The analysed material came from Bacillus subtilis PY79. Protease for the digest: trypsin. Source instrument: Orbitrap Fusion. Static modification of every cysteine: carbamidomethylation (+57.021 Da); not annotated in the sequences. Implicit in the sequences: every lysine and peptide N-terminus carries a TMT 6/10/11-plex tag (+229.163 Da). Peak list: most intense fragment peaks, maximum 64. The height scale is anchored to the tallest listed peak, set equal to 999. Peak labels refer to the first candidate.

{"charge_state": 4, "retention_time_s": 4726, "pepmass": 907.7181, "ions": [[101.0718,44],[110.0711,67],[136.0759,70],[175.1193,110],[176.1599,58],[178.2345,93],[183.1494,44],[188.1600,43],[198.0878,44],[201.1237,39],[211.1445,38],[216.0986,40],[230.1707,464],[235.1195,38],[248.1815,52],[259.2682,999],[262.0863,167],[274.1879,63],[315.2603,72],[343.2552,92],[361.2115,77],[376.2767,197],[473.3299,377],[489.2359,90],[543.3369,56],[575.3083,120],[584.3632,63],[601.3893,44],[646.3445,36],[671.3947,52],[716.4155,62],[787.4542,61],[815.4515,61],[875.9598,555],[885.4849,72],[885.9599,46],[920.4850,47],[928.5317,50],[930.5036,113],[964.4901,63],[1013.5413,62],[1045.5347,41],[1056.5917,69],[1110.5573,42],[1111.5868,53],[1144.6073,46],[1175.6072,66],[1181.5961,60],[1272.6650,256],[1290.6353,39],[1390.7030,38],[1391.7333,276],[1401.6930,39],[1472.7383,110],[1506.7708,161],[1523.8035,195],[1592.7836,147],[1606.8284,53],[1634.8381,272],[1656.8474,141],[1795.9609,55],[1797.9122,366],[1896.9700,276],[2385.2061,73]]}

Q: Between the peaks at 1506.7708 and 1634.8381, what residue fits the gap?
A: The two peaks differ by 128.0673; this matches glutamine (Q), residue mass 128.0586.

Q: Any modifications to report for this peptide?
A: Modifications to report: none.

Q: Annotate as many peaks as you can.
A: 376.2767 y1, 473.3299 y2, 601.3893 y3, 716.4155 y4, 787.4542 y5, 343.2552 b1, 815.4515 b5, 928.5317 b6, 1056.5917 b7, 1272.6650 b9, 1506.7708 b11, 1634.8381 b12, 1797.9122 b13, 1896.9700 b14, 2385.2061 b18, 584.3632 y3-NH3, 1045.5347 b16-NH3²⁺, 315.2603 a1, 489.2359 internal PLYD, 101.0718 imm(Q), 110.0711 imm(H), 136.0759 imm(Y), 230.1707 intact tag

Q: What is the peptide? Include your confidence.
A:
1. LQEQSLQSEPHQYVPLYDIQSQADQPK | high, 90%

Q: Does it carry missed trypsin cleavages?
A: None were missed.

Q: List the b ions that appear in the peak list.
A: b1, b5, b6, b7, b9, b11, b12, b13, b14 and b18.

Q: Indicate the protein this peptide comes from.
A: Surfactin synthase subunit 3 (srfAC, Q08787), residues 321 to 347.

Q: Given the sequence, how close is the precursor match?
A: Calculated m/z 907.7228 implies an error of -5.2 ppm.